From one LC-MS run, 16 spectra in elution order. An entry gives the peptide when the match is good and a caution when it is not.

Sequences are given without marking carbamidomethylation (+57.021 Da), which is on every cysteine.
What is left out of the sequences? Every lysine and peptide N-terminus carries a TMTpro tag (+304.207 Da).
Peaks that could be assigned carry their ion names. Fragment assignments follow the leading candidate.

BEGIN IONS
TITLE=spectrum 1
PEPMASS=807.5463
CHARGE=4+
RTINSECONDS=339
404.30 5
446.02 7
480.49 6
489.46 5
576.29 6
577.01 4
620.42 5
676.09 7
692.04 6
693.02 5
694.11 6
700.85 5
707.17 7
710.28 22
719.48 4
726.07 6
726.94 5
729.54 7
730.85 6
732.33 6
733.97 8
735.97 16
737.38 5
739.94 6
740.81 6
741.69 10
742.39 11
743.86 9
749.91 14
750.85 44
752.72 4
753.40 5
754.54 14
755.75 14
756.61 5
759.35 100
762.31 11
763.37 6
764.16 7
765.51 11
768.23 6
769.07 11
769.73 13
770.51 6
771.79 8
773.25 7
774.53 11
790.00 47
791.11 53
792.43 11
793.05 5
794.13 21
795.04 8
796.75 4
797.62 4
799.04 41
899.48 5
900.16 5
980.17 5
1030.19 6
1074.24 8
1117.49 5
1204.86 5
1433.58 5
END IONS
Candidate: none found

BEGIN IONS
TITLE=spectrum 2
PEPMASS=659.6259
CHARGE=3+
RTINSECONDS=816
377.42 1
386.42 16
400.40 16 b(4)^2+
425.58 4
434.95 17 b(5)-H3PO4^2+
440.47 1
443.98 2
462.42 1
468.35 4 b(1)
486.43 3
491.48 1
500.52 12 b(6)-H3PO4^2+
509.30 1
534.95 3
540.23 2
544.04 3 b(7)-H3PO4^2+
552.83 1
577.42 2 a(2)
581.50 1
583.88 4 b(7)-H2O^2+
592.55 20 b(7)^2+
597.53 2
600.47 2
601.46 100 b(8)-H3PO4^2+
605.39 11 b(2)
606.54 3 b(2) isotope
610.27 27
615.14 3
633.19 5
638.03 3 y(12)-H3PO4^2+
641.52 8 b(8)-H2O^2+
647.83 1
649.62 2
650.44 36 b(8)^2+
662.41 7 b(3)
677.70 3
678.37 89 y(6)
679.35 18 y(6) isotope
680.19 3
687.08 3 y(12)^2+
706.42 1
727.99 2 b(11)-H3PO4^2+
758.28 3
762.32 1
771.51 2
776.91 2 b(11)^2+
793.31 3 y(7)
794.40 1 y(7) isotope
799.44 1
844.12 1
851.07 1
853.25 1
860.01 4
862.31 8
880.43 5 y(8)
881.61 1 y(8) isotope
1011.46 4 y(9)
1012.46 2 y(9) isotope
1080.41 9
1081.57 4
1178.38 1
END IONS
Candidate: YHGHS(ph)MSDPGVSYR (highly likely, 95%) / YHGHSMS(ph)DPGVSYR (less likely, 5%)
Molecular formula: C76[13C]7H123N22[15N]2O28PS

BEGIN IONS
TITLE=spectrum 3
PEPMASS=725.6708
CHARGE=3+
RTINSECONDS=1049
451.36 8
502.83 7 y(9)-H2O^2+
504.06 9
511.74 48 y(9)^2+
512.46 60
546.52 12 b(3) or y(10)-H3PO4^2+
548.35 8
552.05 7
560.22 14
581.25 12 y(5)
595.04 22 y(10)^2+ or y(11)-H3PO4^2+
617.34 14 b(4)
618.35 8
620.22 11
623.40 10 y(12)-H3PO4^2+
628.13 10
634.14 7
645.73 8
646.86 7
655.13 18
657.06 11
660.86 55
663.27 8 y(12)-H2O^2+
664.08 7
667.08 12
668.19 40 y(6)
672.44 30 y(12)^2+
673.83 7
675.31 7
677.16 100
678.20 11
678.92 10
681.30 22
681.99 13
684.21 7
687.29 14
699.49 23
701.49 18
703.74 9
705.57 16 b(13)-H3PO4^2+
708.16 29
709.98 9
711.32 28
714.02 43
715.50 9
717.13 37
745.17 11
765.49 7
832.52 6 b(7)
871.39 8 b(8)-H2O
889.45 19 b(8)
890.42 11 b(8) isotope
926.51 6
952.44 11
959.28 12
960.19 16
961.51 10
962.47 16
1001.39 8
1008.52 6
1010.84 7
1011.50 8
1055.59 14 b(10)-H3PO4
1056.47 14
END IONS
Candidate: VAAAAGSGPS(ph)PPCSPGHDR (more likely than not, 75%) / VAAAAGSGPSPPCS(ph)PGHDR (less likely, 25%)

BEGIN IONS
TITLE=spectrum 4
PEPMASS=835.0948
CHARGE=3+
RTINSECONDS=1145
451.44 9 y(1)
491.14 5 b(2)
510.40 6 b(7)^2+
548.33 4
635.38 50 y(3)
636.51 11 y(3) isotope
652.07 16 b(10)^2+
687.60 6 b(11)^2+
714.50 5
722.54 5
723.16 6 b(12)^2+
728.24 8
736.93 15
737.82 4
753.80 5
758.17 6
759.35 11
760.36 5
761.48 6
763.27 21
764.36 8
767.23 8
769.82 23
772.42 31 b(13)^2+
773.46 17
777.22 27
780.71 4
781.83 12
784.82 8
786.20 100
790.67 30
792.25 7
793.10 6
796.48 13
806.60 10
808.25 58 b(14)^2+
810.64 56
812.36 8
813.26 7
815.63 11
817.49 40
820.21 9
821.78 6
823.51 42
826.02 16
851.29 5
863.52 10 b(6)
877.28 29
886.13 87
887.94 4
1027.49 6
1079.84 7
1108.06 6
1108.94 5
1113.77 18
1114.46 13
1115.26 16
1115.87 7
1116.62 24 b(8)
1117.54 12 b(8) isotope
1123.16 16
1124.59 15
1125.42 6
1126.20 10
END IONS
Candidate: GEATAERPGEAAVASS(ph)PSK (more likely than not, 80%) / GEATAERPGEAAVAS(ph)SPSK (less likely, 15%)

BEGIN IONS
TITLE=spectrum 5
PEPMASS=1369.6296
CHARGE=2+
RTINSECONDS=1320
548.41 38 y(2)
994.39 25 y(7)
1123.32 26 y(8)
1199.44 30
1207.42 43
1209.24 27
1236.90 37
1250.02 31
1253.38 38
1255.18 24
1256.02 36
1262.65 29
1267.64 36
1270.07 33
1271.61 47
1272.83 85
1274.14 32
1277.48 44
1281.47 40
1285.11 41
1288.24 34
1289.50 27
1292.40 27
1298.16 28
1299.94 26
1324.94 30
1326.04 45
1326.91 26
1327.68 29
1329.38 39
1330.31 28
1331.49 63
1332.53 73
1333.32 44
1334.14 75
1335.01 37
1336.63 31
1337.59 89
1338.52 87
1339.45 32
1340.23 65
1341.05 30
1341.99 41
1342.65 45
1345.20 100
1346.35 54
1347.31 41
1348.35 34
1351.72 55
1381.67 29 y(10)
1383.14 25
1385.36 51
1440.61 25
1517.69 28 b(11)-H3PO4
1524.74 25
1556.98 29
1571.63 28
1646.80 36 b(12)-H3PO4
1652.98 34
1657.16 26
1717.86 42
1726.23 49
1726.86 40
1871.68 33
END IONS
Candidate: AQAVS(ph)EEEEEEEGQSSSPK (about even, 60%) / another sequence or form (about even, 40%)

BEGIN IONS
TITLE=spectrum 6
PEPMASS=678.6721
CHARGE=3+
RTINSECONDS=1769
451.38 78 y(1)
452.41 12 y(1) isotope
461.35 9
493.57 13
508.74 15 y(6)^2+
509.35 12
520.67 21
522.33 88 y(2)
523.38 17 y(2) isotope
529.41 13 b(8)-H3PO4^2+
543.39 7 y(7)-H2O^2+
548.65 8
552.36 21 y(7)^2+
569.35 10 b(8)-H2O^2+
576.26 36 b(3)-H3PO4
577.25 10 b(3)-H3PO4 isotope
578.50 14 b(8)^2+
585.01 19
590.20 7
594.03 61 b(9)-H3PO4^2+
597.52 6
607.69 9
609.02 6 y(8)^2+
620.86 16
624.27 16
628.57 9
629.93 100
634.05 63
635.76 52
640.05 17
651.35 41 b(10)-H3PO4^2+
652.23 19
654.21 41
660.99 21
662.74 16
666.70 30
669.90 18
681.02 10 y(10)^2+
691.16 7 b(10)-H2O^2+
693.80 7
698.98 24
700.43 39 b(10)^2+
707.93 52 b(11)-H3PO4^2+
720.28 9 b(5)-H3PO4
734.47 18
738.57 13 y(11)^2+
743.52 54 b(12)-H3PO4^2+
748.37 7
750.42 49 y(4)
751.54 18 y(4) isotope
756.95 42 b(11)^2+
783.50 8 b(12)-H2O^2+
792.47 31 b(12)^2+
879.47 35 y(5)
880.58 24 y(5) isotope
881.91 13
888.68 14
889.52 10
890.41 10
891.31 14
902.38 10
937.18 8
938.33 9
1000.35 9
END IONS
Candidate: SS(ph)DGSLSHEDLAK (about even, 60%) / S(ph)SDGSLSHEDLAK (less likely, 35%)

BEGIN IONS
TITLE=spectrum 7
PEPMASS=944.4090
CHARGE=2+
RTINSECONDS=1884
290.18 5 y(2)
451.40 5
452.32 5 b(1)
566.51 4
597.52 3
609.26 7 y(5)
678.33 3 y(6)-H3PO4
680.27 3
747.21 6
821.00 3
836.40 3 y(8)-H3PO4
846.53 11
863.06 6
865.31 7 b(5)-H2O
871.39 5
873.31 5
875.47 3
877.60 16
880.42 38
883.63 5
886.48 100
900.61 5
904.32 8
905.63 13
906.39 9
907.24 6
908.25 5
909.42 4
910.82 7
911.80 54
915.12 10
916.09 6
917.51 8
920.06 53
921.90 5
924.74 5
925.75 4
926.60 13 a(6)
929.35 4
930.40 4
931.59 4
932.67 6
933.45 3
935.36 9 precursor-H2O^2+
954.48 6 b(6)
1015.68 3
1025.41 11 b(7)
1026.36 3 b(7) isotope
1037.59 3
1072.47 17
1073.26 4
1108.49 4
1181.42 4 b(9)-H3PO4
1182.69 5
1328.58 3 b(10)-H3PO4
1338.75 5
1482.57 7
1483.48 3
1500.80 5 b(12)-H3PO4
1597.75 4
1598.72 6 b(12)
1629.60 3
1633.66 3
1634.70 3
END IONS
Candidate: FSSQEAASS(ph)FGDDR (more likely than not, 70%) / FSSQEAAS(ph)SFGDDR (less likely, 30%)

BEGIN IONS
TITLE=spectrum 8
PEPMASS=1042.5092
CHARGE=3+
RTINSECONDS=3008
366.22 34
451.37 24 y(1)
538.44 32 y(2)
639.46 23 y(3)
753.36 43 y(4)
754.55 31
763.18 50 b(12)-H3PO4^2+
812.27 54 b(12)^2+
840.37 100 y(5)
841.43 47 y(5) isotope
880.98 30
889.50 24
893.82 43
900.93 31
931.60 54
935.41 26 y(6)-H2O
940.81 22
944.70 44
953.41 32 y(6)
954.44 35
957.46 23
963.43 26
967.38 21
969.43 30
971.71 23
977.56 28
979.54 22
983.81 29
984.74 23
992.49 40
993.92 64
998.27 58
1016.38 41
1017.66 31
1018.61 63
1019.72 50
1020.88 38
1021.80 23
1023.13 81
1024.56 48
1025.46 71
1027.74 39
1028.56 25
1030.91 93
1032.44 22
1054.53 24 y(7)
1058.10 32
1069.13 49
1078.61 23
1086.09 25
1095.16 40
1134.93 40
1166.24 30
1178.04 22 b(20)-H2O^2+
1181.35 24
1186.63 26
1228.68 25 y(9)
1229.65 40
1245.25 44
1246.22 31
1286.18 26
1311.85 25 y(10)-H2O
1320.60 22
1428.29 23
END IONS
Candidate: GLQDHSAS(ph)VDLDSSTSSTLSNTSK (less likely, 35%) / GLQDHS(ph)ASVDLDSSTSSTLSNTSK (less likely, 35%) / GLQDHSASVDLDS(ph)STSSTLSNTSK (less likely, 5%) / GLQDHSASVDLDSS(ph)TSSTLSNTSK (less likely, 5%)

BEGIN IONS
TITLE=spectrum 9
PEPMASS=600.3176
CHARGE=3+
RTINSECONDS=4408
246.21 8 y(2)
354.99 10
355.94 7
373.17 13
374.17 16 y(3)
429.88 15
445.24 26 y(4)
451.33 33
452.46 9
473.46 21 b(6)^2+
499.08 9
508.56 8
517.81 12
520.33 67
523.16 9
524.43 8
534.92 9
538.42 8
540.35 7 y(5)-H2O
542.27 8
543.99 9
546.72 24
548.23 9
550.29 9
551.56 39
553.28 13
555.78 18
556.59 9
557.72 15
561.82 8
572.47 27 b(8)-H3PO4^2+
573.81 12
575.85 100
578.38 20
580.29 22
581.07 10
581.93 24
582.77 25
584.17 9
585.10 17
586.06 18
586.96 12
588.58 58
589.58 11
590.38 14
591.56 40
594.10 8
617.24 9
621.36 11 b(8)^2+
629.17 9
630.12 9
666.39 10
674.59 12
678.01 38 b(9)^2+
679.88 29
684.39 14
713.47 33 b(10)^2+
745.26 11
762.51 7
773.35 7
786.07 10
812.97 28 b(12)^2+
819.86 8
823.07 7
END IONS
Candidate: QLQALSS(ph)ELAQAR (about even, 60%) / QLQALS(ph)SELAQAR (less likely, 30%)

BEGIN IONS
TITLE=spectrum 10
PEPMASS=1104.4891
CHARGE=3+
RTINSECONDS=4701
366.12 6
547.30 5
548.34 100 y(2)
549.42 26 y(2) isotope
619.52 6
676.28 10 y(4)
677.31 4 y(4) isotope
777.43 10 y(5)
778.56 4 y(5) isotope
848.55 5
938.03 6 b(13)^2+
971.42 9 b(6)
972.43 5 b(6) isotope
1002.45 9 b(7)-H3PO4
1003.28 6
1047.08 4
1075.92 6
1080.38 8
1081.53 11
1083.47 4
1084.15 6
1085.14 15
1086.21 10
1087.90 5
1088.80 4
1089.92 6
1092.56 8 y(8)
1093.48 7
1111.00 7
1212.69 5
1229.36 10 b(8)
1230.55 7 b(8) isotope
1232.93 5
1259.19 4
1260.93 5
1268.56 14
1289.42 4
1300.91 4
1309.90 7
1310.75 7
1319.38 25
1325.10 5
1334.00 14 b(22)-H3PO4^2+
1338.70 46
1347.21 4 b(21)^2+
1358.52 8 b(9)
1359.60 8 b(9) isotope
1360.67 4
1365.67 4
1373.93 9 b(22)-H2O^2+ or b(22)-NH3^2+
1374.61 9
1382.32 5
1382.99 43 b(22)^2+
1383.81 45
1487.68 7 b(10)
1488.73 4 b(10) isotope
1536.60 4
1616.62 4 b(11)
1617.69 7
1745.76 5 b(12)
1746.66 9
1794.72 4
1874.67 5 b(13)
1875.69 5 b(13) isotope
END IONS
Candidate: GDLS(ph)DVEEEEEEEMDVDEATGAPK (almost certain, 99%)
Molecular formula: C121[13C]14H214N27[15N]4O60PS

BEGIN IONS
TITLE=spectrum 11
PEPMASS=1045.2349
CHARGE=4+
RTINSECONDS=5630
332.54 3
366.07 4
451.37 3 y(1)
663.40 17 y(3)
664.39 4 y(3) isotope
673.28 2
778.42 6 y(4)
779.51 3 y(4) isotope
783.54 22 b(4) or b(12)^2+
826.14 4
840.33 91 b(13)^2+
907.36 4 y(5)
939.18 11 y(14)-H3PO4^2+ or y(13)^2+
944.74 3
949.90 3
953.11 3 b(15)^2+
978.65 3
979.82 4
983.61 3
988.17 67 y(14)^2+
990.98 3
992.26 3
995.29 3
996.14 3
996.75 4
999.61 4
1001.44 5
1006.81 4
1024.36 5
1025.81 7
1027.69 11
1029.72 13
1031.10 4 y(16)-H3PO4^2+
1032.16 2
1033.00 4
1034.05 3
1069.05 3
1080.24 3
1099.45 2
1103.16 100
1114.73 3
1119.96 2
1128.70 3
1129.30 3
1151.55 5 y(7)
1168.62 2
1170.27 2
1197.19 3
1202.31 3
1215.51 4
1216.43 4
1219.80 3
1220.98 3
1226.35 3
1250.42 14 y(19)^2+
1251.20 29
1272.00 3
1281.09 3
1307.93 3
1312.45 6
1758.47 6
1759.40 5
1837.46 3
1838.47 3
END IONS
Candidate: MLPHAPGVQMQAIPEDAIPEES(ph)GDEDEEDPDK (highly likely, 90%)
Molecular formula: C162[13C]14H276N39[15N]4O67PS2

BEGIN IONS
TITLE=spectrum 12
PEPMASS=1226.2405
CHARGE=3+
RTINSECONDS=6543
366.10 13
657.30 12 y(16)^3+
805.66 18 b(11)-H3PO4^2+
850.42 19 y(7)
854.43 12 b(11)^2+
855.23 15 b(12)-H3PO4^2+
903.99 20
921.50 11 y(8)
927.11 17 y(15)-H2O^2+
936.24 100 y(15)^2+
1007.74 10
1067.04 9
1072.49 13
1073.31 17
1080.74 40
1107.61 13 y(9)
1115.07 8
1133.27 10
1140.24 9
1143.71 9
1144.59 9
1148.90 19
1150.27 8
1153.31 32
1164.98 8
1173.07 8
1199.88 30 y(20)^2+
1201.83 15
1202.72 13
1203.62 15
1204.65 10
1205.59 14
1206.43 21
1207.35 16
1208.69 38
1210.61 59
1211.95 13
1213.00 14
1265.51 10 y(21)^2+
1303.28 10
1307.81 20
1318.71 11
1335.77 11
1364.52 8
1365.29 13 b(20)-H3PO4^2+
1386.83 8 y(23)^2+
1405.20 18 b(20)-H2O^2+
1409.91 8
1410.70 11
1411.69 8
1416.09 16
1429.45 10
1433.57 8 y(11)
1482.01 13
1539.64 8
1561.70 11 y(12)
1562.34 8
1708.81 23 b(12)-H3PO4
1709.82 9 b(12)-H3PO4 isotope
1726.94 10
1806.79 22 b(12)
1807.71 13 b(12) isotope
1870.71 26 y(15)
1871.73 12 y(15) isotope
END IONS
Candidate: LRS(ph)YEDMIGEEVPPDQYYWAPLAQHER (highly likely, 85%) / another sequence or form (less likely, 15%)
Molecular formula: C156[13C]7H240N39[15N]2O52PS

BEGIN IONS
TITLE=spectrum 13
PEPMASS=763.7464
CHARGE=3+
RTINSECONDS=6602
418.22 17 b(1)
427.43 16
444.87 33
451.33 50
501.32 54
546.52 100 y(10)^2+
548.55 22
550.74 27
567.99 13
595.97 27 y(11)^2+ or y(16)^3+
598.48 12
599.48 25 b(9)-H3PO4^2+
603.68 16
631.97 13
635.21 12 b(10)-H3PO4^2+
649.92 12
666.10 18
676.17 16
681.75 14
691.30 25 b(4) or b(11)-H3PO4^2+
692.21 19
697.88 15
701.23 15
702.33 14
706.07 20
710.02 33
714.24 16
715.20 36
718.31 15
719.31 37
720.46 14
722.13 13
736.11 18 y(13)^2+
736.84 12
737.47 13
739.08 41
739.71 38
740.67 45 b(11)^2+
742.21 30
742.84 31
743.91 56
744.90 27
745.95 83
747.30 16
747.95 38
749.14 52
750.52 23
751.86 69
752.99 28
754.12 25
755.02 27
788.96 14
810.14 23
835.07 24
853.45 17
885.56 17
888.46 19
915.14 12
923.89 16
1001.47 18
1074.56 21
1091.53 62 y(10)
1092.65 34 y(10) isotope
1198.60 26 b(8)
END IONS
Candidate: ISSVQS(ph)IVPALEIANAHR (more likely than not, 65%) / ISS(ph)VQSIVPALEIANAHR (less likely, 15%) / IS(ph)SVQSIVPALEIANAHR (less likely, 15%)

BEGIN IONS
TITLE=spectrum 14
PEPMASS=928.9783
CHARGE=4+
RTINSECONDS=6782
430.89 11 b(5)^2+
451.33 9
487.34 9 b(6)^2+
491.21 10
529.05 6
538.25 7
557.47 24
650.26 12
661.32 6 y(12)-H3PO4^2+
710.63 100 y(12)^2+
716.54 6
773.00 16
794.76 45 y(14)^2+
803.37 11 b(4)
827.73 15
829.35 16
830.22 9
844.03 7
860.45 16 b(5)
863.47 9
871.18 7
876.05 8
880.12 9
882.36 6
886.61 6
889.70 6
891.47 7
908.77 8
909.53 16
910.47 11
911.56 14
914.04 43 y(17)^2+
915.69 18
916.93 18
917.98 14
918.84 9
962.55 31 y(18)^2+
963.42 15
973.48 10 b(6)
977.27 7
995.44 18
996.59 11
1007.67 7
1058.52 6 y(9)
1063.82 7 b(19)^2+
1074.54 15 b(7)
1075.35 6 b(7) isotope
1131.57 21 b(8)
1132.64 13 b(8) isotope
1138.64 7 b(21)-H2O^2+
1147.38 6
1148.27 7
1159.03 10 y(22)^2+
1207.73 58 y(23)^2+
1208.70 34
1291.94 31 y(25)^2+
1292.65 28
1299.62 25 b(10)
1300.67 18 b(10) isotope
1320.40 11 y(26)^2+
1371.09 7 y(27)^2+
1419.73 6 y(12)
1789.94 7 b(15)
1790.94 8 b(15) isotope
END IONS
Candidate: NQQQGLTGPAPPPAQPPAAPAPPS(ph)PPFGFQLPR (highly likely, 90%)
Molecular formula: C161[13C]7H256N43[15N]2O48P

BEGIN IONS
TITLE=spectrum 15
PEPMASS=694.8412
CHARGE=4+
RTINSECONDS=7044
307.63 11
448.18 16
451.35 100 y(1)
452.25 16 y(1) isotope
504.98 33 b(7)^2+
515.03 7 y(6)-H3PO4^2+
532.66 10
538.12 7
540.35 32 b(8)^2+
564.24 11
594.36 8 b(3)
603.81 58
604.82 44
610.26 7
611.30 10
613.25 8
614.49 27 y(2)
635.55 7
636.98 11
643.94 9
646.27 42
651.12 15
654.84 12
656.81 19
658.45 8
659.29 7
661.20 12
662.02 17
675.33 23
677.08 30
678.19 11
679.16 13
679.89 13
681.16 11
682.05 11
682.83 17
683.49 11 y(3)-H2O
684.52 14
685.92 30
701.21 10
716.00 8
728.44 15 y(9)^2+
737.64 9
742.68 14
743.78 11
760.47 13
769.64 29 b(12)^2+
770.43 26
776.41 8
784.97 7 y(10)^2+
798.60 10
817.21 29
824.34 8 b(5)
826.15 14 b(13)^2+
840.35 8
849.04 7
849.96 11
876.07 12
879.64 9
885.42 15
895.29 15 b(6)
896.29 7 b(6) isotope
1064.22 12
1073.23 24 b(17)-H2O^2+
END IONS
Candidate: AAFDDAIAELDTLS(ph)EESYK (more likely than not, 70%) / AAFDDAIAELDTLSEES(ph)YK (less likely, 20%) / AAFDDAIAELDT(ph)LSEESYK (less likely, 10%)

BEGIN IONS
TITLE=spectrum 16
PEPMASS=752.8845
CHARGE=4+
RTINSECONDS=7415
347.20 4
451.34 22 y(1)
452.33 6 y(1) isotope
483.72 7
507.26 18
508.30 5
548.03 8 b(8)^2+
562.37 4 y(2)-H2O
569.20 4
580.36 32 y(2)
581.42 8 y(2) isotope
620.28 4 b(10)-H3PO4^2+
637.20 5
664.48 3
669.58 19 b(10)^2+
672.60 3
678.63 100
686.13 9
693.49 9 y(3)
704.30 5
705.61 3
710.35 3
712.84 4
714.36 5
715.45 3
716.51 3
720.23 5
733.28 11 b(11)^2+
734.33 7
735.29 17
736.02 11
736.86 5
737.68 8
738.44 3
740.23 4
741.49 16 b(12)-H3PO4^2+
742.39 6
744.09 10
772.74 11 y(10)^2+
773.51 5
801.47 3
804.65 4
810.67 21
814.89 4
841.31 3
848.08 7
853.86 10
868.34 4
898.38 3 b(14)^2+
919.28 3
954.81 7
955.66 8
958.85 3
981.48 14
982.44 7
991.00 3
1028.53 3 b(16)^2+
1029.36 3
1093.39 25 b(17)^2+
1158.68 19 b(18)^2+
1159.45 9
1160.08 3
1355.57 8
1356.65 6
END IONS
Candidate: RGS(ph)LPAGAGWQNTDLFEMIEK (almost certain, 98%)
Molecular formula: C118[13C]14H209N30[15N]4O41PS

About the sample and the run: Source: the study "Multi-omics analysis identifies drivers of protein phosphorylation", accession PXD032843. Derived from Mus musculus. The sample: strain: Collaborative Cross strains (mixed in multiplex); material: kidney; treatment: fasted 6 hours; extract: Fe-NTA phosphopeptide enrichment; multiplexed samples: male and female mice of 58 Collaborative Cross strains plus pooled reference. The protein sample was treated with trypsin for digestion. Ions fragmented via CID. Low-resolution MS/MS; allow 0.5 m/z on fragment masses.